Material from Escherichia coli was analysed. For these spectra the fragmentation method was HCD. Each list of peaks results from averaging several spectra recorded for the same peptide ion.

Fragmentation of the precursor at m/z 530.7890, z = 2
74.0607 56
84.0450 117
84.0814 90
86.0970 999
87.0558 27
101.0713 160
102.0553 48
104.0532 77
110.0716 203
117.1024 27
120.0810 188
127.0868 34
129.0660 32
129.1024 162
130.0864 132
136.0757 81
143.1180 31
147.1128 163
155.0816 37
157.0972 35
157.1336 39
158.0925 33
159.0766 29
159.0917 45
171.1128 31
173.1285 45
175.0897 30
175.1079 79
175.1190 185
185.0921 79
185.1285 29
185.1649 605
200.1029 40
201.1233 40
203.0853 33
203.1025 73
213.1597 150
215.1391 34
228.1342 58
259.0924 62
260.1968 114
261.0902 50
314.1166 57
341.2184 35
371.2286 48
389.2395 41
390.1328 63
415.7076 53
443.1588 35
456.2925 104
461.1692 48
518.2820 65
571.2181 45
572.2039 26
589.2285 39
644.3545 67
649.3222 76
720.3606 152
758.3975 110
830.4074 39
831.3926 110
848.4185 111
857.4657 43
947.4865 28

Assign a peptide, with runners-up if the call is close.
IVQAMEEIK [0.99]

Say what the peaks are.
y1 147.1128, y2 260.1968, y3 389.2395, y4 518.2820, y5 649.3222, y6 720.3606, y7 848.4185, y8 947.4865, b2 213.1597, b3 341.2184, y1-18 129.1024, y1-17 130.0864, y3-18 371.2286, y7-18 830.4074, y7-17 831.3926, y7-18^2 415.7076, a2 185.1649, internal-AM-28 175.0897, internal-QA 200.1029, internal-AM 203.0853, internal-VQ 228.1342, internal-EE 259.0924, internal-ME 261.0902, internal-MEE 390.1328, internal-AMEE 461.1692, imm E-18 84.0450, imm K-17 84.0814, imm L/I 86.0970, imm Q 101.0713, imm E 102.0553, imm M 104.0532

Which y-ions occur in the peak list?
y1, y2, y3, y4, y5, y6, y7 and y8.

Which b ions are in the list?
b2 and b3.

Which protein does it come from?
UvrABC system protein B (uvrB, P0A8F8), residues 256 to 264.

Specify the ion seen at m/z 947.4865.
You are looking at y8 at m/z 947.4865, which corresponds to the last 8 residues (VQAMEEIK), charge 1+.